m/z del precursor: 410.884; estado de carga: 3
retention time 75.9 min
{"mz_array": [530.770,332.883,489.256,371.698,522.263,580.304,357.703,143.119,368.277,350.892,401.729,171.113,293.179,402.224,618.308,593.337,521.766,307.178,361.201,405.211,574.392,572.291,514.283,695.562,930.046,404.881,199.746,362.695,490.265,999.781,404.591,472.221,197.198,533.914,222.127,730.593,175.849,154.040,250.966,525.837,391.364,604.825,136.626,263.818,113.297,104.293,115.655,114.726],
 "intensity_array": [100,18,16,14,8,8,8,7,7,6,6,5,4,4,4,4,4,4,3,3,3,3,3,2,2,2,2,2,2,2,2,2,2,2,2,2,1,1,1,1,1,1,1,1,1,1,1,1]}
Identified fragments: 361.20 [y2 +RW]; 489.26 [y3 +Q]; 618.31 [y4 +E]; 530.77 [y7^2 +KQW]; 580.30 [y8^2 +V]; 171.11 [b2 +AV]; 307.18 [b5^2 +KQW]; 371.70 [b6^2 +E]; 521.77 [y7-H2O^2]; 522.26 [y7-NH3^2]; 362.70 [b6-H2O^2]; 143.12 [a2]; 404.88 [precursor-H2O^3]; 405.21 [precursor-NH3^3]
Leading candidate: AVKQWEQRW, confident, 99%
Modifications: none
Formula: C57H83N17O14
Calculated mass: 1229.6305 Da
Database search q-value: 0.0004
Taxon: Homo sapiens

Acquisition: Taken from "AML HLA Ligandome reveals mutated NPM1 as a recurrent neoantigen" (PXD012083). The origin of the sample is Homo sapiens. Conditions of this sample: material: peripheral blood mononuclear cells; clinical group: acute myeloid leukemia; extract: HLA-bound peptides (immunoprecipitation). The peptides were analyzed without enzymatic digestion. MS2 fragmentation method: CID.